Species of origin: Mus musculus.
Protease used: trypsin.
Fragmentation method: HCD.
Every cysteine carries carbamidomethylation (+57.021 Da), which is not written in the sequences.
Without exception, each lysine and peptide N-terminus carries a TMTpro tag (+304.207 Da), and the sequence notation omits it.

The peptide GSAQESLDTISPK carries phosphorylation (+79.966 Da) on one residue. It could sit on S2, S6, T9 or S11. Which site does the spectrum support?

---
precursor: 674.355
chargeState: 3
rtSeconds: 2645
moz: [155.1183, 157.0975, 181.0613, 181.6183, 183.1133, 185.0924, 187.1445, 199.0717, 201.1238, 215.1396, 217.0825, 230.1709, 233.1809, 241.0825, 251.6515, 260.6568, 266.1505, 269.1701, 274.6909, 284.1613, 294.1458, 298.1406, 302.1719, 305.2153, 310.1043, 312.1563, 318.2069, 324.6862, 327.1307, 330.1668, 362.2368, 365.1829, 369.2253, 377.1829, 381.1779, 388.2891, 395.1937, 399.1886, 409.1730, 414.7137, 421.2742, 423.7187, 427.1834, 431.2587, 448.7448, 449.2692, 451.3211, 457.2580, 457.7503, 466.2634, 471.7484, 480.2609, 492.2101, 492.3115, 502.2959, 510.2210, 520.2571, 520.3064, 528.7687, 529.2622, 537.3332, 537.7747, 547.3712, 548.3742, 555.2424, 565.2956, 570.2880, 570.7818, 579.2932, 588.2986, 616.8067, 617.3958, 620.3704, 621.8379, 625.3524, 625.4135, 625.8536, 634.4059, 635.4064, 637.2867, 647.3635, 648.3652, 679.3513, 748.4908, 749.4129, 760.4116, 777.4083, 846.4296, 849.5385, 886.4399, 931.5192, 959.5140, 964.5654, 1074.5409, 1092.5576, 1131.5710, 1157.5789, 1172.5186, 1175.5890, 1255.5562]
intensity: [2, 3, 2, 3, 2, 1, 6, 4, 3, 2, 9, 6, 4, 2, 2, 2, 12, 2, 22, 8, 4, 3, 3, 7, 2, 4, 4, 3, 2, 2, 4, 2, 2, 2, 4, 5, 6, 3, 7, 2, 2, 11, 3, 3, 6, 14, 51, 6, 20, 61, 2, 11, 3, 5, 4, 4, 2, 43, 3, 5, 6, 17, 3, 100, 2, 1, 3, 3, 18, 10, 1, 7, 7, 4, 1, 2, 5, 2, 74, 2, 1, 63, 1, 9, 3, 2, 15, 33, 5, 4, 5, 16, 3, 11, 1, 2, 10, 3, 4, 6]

The site turns out to be S6: GSAQES(+79.97)LDTISPK. Ion evidence (y5 at 849.5385, y6 at 964.5654 and b8 at 1172.5186) fits S6, not T9. Looking at b3 at 520.3064, b4 at 648.3652 and b5 at 777.4083, the match is with S6, not with S2. Supporting ion data: y3 at 635.4064, y4 at 748.4908 and y5 at 849.5385. Fit: S6, not S11.

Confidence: confident
Fragment annotation: [(157.0975, "internal SP-CO"), (183.1133, "internal IS-H2O"), (185.0924, "internal SP"), (187.1445, "internal TI-CO"), (199.0717, "internal DT-H2O"), (201.1238, "internal IS"), (215.1396, "internal TI"), (217.0825, "internal DT"), (274.6909, "y2 2+"), (284.1613, "internal TIS-H2O"), (302.1719, "internal TIS"), (305.2153, "tag ion"), (312.1563, "internal LDT-H2O"), (318.2069, "y3 2+"), (330.1668, "internal LDT"), (362.2368, "b1"), (421.2742, "a2"), (431.2587, "b2-H2O"), (449.2692, "b2"), (451.3211, "y1"), (492.3115, "a3"), (502.2959, "b3-H2O"), (520.3064, "b3"), (548.3742, "y2"), (617.3958, "y3-H2O"), (620.3704, "a4"), (635.4064, "y3"), (648.3652, "b4"), (748.4908, "y4"), (749.4129, "a5"), (777.4083, "b5"), (846.4296, "b6-H3PO4"), (849.5385, "y5"), (959.5140, "b7-H3PO4"), (964.5654, "y6"), (1074.5409, "b8-H3PO4"), (1172.5186, "b8"), (1175.5890, "b9-H3PO4"), (1255.5562, "b9-H2O")]